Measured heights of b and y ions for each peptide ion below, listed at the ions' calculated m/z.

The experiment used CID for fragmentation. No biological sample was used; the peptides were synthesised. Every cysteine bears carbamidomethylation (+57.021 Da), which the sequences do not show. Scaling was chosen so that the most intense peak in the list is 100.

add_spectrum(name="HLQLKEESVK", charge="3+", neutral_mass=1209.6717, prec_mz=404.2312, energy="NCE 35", productMz=np.array([126.079, 147.113, 167.110, 190.108, 246.181, 251.150, 296.153, 310.698, 333.213, 360.200, 375.219, 379.209, 416.742, 439.740, 462.256, 480.772, 483.256, 492.293, 532.790, 537.314, 591.298, 620.388, 719.393, 749.430, 832.477, 878.473, 960.536, 965.505]), ab=np.array([1, 35, 1, 1, 8, 49, 1, 4, 27, 16, 30, 33, 7, 30, 30, 11, 26, 98, 40, 100, 100, 16, 13, 4, 9, 5, 1, 2]), assignment=["b2++", "y1", "y3++", "b3++", "y2", "b2", "y5++", "b5++", "y3", "y6++", "b6++", "b3", "y7++", "b7++", "y4", "y8++", "b8++", "b4", "b9++", "y9++", "y5", "b5", "y6", "b6", "y7", "b7", "y8", "b8"])

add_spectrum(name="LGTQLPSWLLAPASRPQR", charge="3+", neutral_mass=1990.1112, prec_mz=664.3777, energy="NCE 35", productMz=np.array([272.160, 303.178, 322.185, 400.219, 400.230, 406.230, 441.749, 498.291, 513.303, 554.833, 556.331, 610.356, 647.873, 691.389, 697.388, 714.401, 739.915, 796.451, 796.457, 811.453, 860.486, 882.490, 883.467, 909.007, 911.010, 939.521, 995.574, 996.551, 1108.659, 1109.635, 1180.672]), ab=np.array([1, 1, 1, 2, 2, 1, 1, 1, 5, 2, 1, 1, 1, 1, 1, 1, 100, 27, 27, 1, 11, 1, 1, 1, 3, 6, 1, 1, 1, 1, 1]), assignment=["b3", "y2", "y5++", "b4", "y3", "y7++", "y8++", "y9++", "b5", "y10++", "y4", "b6", "y11++", "y12++", "b7", "y6", "y13++", "b15++", "y14++", "y7", "y15++", "y8", "b8", "b17++", "y16++", "y17++", "y9", "b9", "y10", "b10", "b11"])

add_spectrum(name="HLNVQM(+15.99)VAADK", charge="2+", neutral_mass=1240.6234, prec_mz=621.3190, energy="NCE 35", productMz=np.array([251.150, 252.145, 262.140, 333.177, 365.193, 370.181, 404.214, 419.716, 439.226, 455.234, 464.262, 490.753, 496.247, 503.282, 548.266, 552.790, 592.320, 650.318, 739.356, 778.376, 838.424, 877.445, 909.461, 980.498, 991.488, 1095.525, 1104.572]), ab=np.array([46, 4, 8, 9, 5, 5, 13, 3, 1, 3, 11, 1, 1, 5, 1, 6, 6, 6, 7, 14, 12, 17, 14, 11, 100, 15, 18]), assignment=["b2", "y5++", "y2", "y3", "b3", "b6++", "y4", "b7++", "y8++", "b8++", "b4", "b9++", "y9++", "y5", "b10++", "y10++", "b5", "y6", "b6", "y7", "b7", "y8", "b8", "b9", "y9", "b10", "y10"])

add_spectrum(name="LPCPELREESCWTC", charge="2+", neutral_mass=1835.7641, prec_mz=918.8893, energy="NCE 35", productMz=np.array([280.096, 371.175, 433.731, 466.175, 468.228, 498.253, 562.774, 564.216, 597.270, 606.290, 620.758, 626.206, 685.279, 686.305, 710.354, 713.238, 733.806, 779.345, 813.821, 829.869, 842.281, 862.347, 866.455, 971.323, 995.498, 1124.541, 1127.424, 1211.573, 1240.509, 1369.551, 1371.603, 1466.604, 1557.682, 1626.635, 1658.730, 1723.687]), ab=np.array([18, 33, 2, 18, 1, 1, 3, 1, 16, 1, 2, 11, 2, 14, 12, 17, 13, 33, 50, 77, 7, 97, 17, 6, 11, 55, 25, 34, 27, 3, 35, 100, 38, 20, 15, 1]), assignment=["y2", "b3", "b7++", "y3", "b4", "b8++", "b9++", "y8++", "b5", "b10++", "y9++", "y4", "y10++", "b11++", "b6", "y5", "y11++", "b12++", "y12++", "b13++", "y6", "y13++", "b7", "y7", "b8", "b9", "y8", "b10", "y9", "y10", "b11", "y11", "b12", "y12", "b13", "y13"])

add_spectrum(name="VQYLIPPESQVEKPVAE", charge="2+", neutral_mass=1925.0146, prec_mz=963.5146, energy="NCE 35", productMz=np.array([318.166, 391.198, 415.219, 450.245, 504.282, 543.314, 558.283, 617.366, 655.335, 672.356, 711.877, 714.419, 756.409, 768.419, 771.425, 804.935, 811.471, 849.951, 854.469, 889.988, 899.483, 940.514, 986.515, 1027.546, 1115.558, 1155.604, 1212.611, 1254.673, 1309.663, 1383.715, 1422.747, 1511.810, 1535.832, 1608.863, 1698.895, 1707.932, 1826.953]), ab=np.array([1, 5, 2, 1, 9, 2, 1, 22, 4, 1, 1, 1, 1, 1, 6, 1, 1, 3, 4, 6, 1, 1, 1, 1, 1, 1, 2, 1, 100, 1, 3, 2, 1, 1, 1, 1, 1]), assignment=["y3", "b3", "y4", "y8++", "b4", "y5", "y10++", "b5", "y12++", "y6", "y13++", "b6", "b13++", "y14++", "y7", "b14++", "b7", "y15++", "b15++", "b16++", "y8", "b8", "y9", "b9", "y10", "b10", "y11", "b11", "y12", "b12", "y13", "b13", "y14", "b14", "y15", "b15", "y16"])

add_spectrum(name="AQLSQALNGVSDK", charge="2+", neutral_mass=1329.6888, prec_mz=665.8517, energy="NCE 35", productMz=np.array([200.103, 262.140, 310.156, 313.187, 349.172, 400.219, 402.217, 448.240, 466.246, 505.262, 528.278, 566.304, 599.315, 619.305, 630.333, 712.399, 732.389, 803.426, 826.442, 883.463, 931.484, 982.532, 1018.516, 1069.564, 1131.600, 1184.591]), ab=np.array([15, 4, 1, 18, 35, 14, 1, 4, 3, 25, 18, 89, 25, 49, 12, 13, 66, 100, 11, 2, 58, 27, 82, 3, 86, 8]), assignment=["b2", "y2", "y6++", "b3", "y3", "b4", "y8++", "y4", "y9++", "y5", "b5", "y11++", "b6", "y6", "y12++", "b7", "y7", "y8", "b8", "b9", "y9", "b10", "y10", "b11", "y11", "b12"])

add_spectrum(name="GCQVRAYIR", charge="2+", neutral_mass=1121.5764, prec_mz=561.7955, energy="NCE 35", productMz=np.array([175.119, 218.059, 288.203, 301.147, 336.666, 339.706, 346.118, 389.240, 418.198, 445.186, 451.266, 453.269, 474.740, 522.303, 533.285, 601.287, 672.325, 678.405, 777.473, 835.388, 905.532, 948.472]), ab=np.array([43, 10, 10, 2, 1, 2, 12, 4, 5, 14, 19, 19, 16, 48, 17, 23, 12, 2, 4, 44, 3, 100]), assignment=["y1", "b2", "y2", "b5++", "b6++", "y5++", "b3", "y6++", "b7++", "b4", "y3", "y7++", "b8++", "y4", "y8++", "b5", "b6", "y5", "y6", "b7", "y7", "b8"])

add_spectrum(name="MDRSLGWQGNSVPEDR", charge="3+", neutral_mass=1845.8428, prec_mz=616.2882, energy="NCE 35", productMz=np.array([175.119, 202.092, 247.075, 258.624, 290.146, 302.150, 308.158, 330.660, 403.176, 408.696, 419.188, 423.700, 437.207, 487.729, 490.208, 501.236, 516.240, 516.241, 573.261, 594.276, 603.292, 615.310, 622.786, 660.313, 666.312, 702.342, 714.838, 722.844, 779.359, 800.895, 816.385, 836.873, 846.393, 858.408, 873.406, 974.451, 1001.465, 1031.473, 1145.516, 1187.544, 1232.548, 1244.565, 1331.616]), ab=np.array([1, 1, 1, 11, 5, 1, 2, 1, 4, 1, 3, 6, 2, 19, 1, 7, 100, 100, 14, 8, 8, 1, 1, 3, 46, 13, 1, 1, 2, 2, 6, 1, 9, 4, 19, 5, 2, 2, 1, 1, 1, 1, 3]), assignment=["y1", "b3++", "b2", "y4++", "y2", "b5++", "y5++", "b6++", "b3", "y7++", "y3", "b7++", "y8++", "b8++", "b4", "y9++", "b9++", "y4", "b10++", "y10++", "b5", "y5", "y11++", "b6", "b12++", "y6", "b13++", "y13++", "b14++", "y14++", "y7", "b15++", "b7", "y15++", "y8", "b8", "y9", "b9", "b10", "y10", "b11", "y11", "b12"])

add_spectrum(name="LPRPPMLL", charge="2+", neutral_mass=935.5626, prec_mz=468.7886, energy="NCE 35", productMz=np.array([132.102, 211.144, 245.186, 281.179, 346.699, 363.720, 367.245, 403.241, 412.247, 464.298, 473.279, 561.351, 570.332, 692.391, 726.433, 805.475, 823.486]), ab=np.array([1, 3, 16, 1, 13, 1, 7, 100, 36, 1, 1, 1, 9, 57, 7, 43, 7]), assignment=["y1", "b2", "y2", "b5++", "b6++", "y6++", "b3", "b7++", "y7++", "b4", "y4", "b5", "y5", "b6", "y6", "b7", "y7"])

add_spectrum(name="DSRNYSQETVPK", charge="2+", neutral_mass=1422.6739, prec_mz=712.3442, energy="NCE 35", productMz=np.array([244.166, 343.234, 351.195, 359.167, 362.156, 426.186, 444.282, 476.243, 490.707, 533.264, 541.231, 573.324, 590.765, 611.315, 636.274, 639.291, 654.831, 701.383, 723.306, 788.415, 851.364, 951.478, 980.407, 1065.521, 1081.454, 1180.523, 1221.622, 1277.576]), ab=np.array([25, 2, 1, 2, 1, 1, 5, 1, 1, 1, 4, 1, 5, 2, 2, 1, 66, 1, 2, 1, 2, 1, 8, 13, 8, 100, 1, 1]), assignment=["y2", "y3", "y6++", "b3", "b6++", "b7++", "y4", "y8++", "b8++", "y9++", "b9++", "y5", "b10++", "y10++", "b5", "b11++", "y11++", "y6", "b6", "y7", "b7", "y8", "b8", "y9", "b9", "b10", "y10", "b11"])

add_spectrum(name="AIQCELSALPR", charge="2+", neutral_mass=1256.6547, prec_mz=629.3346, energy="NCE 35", productMz=np.array([185.128, 272.166, 272.172, 313.187, 385.256, 393.229, 456.293, 473.218, 473.245, 537.274, 543.325, 593.816, 602.260, 656.409, 715.344, 785.452, 802.376, 873.413, 945.482, 986.498, 1073.541, 1083.550]), ab=np.array([1, 97, 97, 8, 74, 1, 26, 4, 4, 63, 41, 2, 11, 17, 24, 12, 15, 48, 30, 100, 7, 2]), assignment=["b2", "y5++", "y2", "b3", "y3", "y7++", "y4", "b4", "y8++", "y9++", "y5", "y10++", "b5", "y6", "b6", "y7", "b7", "b8", "y8", "b9", "y9", "b10"])

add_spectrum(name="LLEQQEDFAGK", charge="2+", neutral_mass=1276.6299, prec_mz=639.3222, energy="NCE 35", productMz=np.array([204.134, 227.175, 269.137, 275.171, 356.218, 397.688, 422.240, 461.717, 484.277, 526.238, 537.267, 582.780, 612.335, 666.309, 741.378, 794.368, 856.405, 922.427, 1003.473, 1051.469, 1074.510, 1131.532, 1164.553]), ab=np.array([14, 24, 1, 20, 14, 6, 29, 5, 12, 37, 35, 28, 21, 52, 10, 54, 15, 54, 11, 100, 18, 5, 4]), assignment=["y2", "b2", "y5++", "y3", "b3", "y7++", "y4", "y8++", "b4", "y9++", "y5", "y10++", "b5", "y6", "b6", "y7", "b7", "y8", "b8", "y9", "b9", "b10", "y10"])

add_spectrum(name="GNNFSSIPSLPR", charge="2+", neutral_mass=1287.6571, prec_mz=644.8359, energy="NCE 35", productMz=np.array([172.072, 272.172, 286.115, 341.716, 385.232, 385.256, 433.183, 472.288, 502.282, 520.215, 559.304, 569.341, 607.247, 616.325, 682.425, 720.331, 769.457, 817.384, 856.489, 904.416, 1003.557, 1017.500, 1114.553, 1117.600]), ab=np.array([1, 10, 1, 1, 2, 2, 7, 2, 1, 2, 1, 100, 2, 1, 7, 21, 9, 1, 21, 1, 3, 8, 1, 1]), assignment=["b2", "y2", "b3", "y6++", "y7++", "y3", "b4", "y4", "y9++", "b5", "y10++", "y5", "b6", "y11++", "y6", "b7", "y7", "b8", "y8", "b9", "y9", "b10", "b11", "y10"])

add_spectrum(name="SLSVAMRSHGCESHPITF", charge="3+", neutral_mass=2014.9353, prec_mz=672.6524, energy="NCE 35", productMz=np.array([201.123, 267.134, 288.155, 351.184, 373.205, 380.218, 387.224, 415.706, 416.721, 458.261, 477.271, 485.250, 513.761, 524.232, 589.301, 592.761, 593.776, 614.330, 636.277, 658.298, 701.362, 701.814, 714.328, 745.403, 770.343, 779.848, 815.367, 818.870, 830.404, 832.435, 864.901, 875.412, 908.417, 925.935, 969.493, 990.435, 1026.515, 1047.456, 1184.515, 1186.546, 1271.547, 1315.588, 1402.620]), ab=np.array([2, 15, 3, 2, 1, 1, 4, 1, 1, 3, 28, 9, 12, 9, 4, 7, 6, 7, 17, 17, 4, 4, 4, 3, 96, 19, 43, 5, 3, 4, 15, 94, 100, 9, 2, 2, 1, 8, 1, 1, 1, 1, 1]), assignment=["b2", "y2", "b3", "y6++", "b7++", "y3", "b4", "y7++", "b8++", "b5", "y4", "b9++", "b10++", "y9++", "b6", "y10++", "b11++", "y5", "y11++", "b12++", "y6", "b13++", "y12++", "b7", "b14++", "y13++", "y14++", "b15++", "y7", "b8", "y15++", "b16++", "y16++", "b17++", "b9", "y8", "b10", "y9", "y10", "b11", "y11", "b12", "b13"])